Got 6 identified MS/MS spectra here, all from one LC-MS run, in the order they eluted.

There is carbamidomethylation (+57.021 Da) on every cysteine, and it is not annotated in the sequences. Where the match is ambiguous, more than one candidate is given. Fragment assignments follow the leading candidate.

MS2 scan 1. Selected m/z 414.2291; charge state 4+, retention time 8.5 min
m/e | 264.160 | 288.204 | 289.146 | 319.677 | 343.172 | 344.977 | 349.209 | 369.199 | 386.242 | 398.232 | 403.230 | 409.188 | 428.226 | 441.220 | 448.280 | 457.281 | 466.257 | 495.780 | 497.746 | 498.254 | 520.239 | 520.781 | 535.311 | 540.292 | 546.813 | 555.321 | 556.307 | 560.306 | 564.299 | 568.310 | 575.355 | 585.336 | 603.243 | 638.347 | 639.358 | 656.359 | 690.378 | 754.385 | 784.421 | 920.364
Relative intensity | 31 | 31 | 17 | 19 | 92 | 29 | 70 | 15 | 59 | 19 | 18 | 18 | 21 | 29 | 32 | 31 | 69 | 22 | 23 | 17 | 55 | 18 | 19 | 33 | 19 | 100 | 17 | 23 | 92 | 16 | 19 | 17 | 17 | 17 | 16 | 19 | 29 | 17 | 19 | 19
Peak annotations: y3 at 349.209 | y4 at 448.280 | y5 at 535.311 | b10(2+) at 495.780 | b11(2+) at 560.306
Peptide matches:
1. AALNKVHGAQESVTTK [90%]
Modified residues: none
Likely interfering peptide: VSREDDTTDVVHER/4 at m/z 415.20, with y3 at 441.220 | y4 at 540.292 | y5 at 639.358 | y6 at 754.385

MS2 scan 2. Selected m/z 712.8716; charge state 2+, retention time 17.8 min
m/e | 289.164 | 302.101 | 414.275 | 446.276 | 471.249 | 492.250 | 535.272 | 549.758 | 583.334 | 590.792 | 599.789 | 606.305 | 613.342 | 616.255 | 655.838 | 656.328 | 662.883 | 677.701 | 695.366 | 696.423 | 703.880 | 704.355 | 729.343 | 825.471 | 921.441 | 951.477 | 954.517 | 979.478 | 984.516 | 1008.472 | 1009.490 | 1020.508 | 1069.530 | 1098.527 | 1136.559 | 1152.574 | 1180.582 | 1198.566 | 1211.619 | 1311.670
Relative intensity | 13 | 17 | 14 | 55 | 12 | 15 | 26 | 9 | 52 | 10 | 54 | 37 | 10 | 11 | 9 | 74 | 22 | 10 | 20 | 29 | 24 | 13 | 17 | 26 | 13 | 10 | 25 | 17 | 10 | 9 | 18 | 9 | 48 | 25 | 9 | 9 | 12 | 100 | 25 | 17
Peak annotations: y4 at 446.276 | y5 at 583.334 | y6 at 696.423 | y7 at 825.471 | y8 at 954.517 | y9 at 1069.530 | y9(2+) at 535.272 | y10 at 1198.566 | y10(2+) at 599.789 | y11 at 1311.670 | y11(2+) at 656.328 | b4 at 471.249 | b6 at 729.343 | b8 at 979.478 | y10-18 at 1180.582 | y10-18(2+) at 590.792 | parent-18(2+) at 703.880 | parent-17(2+) at 704.355
Peptide matches:
1. ILEDEELHGTIR [99%]
Modified residues: none
Likely interfering peptide: DADLSNAYFHGGR/2 at m/z 711.82, with y3 at 289.164 | b3 at 302.101 | y8 at 921.441 | y9 at 1008.472

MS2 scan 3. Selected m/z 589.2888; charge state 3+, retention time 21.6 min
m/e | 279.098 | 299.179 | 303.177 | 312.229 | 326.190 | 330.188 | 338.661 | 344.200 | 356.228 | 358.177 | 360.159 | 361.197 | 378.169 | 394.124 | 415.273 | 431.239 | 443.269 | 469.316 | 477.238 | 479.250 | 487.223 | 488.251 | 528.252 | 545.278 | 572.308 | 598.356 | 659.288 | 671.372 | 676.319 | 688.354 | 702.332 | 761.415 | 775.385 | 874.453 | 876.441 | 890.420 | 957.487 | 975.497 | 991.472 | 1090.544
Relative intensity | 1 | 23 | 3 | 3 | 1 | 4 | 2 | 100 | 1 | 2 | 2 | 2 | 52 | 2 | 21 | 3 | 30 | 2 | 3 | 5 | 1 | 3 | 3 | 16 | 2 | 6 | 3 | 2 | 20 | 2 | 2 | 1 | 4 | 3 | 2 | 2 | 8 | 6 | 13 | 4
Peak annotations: y2 at 303.177 | y3 at 431.239 | y4 at 545.278 | y5 at 676.319 | y5(2+) at 338.661 | y6 at 775.385 | y7 at 890.420 | b3 at 356.228 | b4 at 469.316 | b5 at 598.356 | b6 at 761.415 | b7 at 876.441 | b8 at 991.472 | b9 at 1090.544 | y4-17 at 528.252 | y5-17 at 659.288 | internal YDD at 394.124
Peptide matches:
1. KNLLEYDDVMNQQR [99%]
Modified residues: none

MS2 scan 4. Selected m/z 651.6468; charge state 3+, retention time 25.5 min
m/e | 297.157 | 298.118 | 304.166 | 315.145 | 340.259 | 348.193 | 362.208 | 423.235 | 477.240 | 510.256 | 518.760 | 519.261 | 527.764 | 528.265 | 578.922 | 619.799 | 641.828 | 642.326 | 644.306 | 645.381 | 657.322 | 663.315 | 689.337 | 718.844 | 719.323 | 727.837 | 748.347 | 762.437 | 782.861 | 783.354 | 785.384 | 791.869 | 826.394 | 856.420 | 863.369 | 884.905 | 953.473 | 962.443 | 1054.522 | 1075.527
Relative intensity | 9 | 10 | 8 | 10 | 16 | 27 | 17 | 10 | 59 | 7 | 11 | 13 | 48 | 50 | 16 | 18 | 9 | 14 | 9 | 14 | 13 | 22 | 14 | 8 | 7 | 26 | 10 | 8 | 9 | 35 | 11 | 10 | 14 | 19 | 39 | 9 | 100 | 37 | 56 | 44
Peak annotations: y5 at 689.337 | y6 at 826.394 | y10(2+) at 619.799 | y11(2+) at 663.315 | y12(2+) at 727.837 | y13(2+) at 791.869 | y14(2+) at 884.905 | y12-17(2+) at 719.323 | y13-18(2+) at 782.861 | y13-17(2+) at 783.354
Peptide matches:
1. ALWQESPDSLHWEQAR [90%]
Modified residues: none
Likely interfering peptide: FVTPAQFEAYK/2 at m/z 650.83, with b3 at 348.193 | y4 at 510.256 | y5 at 657.322 | y6 at 785.384 | y7 at 856.420 | y8 at 953.473 | y9 at 1054.522

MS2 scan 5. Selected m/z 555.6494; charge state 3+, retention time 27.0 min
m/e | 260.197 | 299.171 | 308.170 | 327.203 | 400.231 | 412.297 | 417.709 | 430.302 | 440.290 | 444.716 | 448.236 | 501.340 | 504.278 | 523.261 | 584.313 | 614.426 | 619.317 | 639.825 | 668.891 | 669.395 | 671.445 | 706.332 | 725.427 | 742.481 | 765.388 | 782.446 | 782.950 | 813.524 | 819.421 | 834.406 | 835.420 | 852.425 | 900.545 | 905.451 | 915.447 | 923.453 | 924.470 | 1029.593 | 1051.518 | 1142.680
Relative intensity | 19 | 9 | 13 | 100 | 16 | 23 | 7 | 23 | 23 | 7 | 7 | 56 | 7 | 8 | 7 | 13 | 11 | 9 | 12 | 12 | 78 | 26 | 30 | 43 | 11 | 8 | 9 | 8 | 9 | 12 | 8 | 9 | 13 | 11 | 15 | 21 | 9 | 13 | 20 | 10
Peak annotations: y2 at 260.197 | y4 at 430.302 | y5 at 501.340 | y6 at 614.426 | y7 at 671.445 | y8 at 742.481 | y9 at 813.524 | y10 at 900.545 | y11 at 1029.593 | y12 at 1142.680 | y15(2+) at 725.427 | y16(2+) at 782.446 | b5 at 523.261 | b7 at 765.388 | b8 at 852.425 | b9 at 923.453 | b11 at 1051.518 | b6-17 at 619.317 | b8-18 at 834.406 | b8-18(2+) at 417.709 | b9-18 at 905.451 | internal GIAG at 299.171 | internal IGH at 308.170 | y16(2+) M+1 at 782.950
Peptide matches:
1. TNIGHLESAAGIAGIIK [99%]
Modified residues: none

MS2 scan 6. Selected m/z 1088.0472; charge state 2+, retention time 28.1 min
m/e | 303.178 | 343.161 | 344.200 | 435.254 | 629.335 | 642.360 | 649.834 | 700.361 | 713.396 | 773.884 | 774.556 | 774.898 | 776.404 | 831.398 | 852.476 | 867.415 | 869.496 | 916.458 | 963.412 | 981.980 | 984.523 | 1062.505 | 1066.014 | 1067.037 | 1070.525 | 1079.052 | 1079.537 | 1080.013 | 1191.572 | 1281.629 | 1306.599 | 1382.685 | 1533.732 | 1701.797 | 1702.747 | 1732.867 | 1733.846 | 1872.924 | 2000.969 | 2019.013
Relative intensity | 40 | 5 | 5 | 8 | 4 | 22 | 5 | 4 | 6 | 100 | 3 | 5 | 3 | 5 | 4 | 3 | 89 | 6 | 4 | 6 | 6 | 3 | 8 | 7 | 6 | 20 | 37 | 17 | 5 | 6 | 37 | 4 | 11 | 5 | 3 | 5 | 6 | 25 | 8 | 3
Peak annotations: y2 at 303.178 | y5 at 642.360 | y7 at 869.496 | y8 at 984.523 | y11(2+) at 649.834 | y12(2+) at 700.361 | y13(2+) at 773.884 | y14(2+) at 831.398 | y16(2+) at 916.458 | y17(2+) at 981.980 | b3 at 344.200 | b6 at 629.335 | b7 at 776.404 | b11 at 1191.572 | b12 at 1306.599 | b14 at 1533.732 | b17 at 1872.924 | b18 at 2000.969 | y7-17 at 852.476 | y11-17 at 1281.629 | y12-17 at 1382.685 | y15-17 at 1701.797 | parent-18(2+) at 1079.052 | parent-17(2+) at 1079.537
Peptide matches:
1. VLMLGDFTGQEDARPLEQR [99%]
Modified residues: none

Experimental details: organism=Myxococcus xanthus DK 1622. Conditions of this sample: strain: DK1622 background; material: cells. For digestion, trypsin was used. Acquired on Orbitrap Exploris 480 with HCD.